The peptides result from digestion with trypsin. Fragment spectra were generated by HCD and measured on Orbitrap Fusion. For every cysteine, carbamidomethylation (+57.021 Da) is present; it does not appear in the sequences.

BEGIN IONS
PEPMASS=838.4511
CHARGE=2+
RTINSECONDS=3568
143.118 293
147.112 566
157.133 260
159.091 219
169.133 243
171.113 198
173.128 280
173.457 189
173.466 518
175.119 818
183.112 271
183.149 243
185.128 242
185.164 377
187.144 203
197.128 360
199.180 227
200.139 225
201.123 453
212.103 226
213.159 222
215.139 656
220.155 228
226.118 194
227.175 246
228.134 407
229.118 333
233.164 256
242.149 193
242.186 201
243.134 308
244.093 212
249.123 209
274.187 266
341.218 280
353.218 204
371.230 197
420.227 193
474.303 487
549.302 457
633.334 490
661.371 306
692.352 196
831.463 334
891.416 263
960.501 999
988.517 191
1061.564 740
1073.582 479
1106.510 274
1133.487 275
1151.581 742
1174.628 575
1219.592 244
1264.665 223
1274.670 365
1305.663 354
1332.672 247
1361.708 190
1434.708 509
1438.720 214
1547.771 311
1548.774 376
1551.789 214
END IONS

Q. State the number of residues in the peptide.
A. The peptide is 14 residues long.

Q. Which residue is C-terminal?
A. Arginine [R].

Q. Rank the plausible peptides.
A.
1. KLEMTIEELDLSVR	99%

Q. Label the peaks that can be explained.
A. y1 at 175.12, b2 at 242.19, y2 at 274.19, b3-H2O at 353.22, b3 at 371.23, y4 at 474.30, y7 at 831.46, y8 at 960.50, y9 at 1073.58, y10 at 1174.63, y11 at 1305.66, y12 at 1434.71

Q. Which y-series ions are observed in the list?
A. y1, y2, y4, y7, y8, y9, y10, y11 and y12.